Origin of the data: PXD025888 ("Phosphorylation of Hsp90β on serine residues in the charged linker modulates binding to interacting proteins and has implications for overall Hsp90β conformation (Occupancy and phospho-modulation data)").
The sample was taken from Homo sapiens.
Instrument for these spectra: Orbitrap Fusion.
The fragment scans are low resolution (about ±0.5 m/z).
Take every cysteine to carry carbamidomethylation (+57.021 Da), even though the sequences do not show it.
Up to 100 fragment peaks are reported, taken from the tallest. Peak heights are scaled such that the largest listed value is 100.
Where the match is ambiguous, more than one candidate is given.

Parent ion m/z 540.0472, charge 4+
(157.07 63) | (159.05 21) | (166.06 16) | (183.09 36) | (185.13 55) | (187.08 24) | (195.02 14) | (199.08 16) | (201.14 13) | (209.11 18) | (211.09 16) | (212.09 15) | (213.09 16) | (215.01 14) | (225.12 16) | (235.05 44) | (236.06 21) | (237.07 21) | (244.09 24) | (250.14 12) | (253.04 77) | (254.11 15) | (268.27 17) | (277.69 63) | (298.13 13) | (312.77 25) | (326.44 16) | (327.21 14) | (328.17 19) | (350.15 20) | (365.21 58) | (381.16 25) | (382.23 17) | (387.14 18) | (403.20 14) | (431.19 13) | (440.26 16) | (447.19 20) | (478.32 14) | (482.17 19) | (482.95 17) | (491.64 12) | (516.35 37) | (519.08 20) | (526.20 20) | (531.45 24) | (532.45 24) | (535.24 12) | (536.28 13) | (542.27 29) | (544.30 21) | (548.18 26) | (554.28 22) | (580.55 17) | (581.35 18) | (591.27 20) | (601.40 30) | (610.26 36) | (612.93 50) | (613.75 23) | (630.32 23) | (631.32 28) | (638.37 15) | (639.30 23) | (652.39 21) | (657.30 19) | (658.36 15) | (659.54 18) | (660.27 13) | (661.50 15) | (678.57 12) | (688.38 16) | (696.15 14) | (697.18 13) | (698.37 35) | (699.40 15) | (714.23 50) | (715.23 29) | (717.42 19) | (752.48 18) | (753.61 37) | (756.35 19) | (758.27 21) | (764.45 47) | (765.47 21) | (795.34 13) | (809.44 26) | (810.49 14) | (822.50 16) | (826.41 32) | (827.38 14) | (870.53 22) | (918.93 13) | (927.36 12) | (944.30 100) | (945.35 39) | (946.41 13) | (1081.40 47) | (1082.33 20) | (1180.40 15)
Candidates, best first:
#1 ALK(+8)PPHVILVHGEQNEMAR(+10) (firm)
Formula: C82[13C]12H155N23[15N]6O26S
Theoretical neutral mass: 2156.1643 Da
Precursor error: -2.2 ppm
Share of listed intensity explained: 25%
Bond coverage: 10 of 18
From protein: Cleavage and polyadenylation specificity factor subunit 3 (CPSF3, Q9UKF6)
Residues: 408-426
Residues the ladder does not order: A1-K3, P5-H6, V7-L9, G12-E13, M17-R19
Peak annotations: y3 (387.14), y4 (516.35), y5 (630.32), y6 (758.27), y8 (944.30), y9 (1081.40), y10 (1180.40), y13++ (753.61), y15++ (870.53), y16++ (918.93), b6 (652.39), b14++ (764.45), a2 (157.07), y1 or b2 (185.13), y10++ or b16+++ (591.27), y8 13C (945.35), y9 13C (1082.33)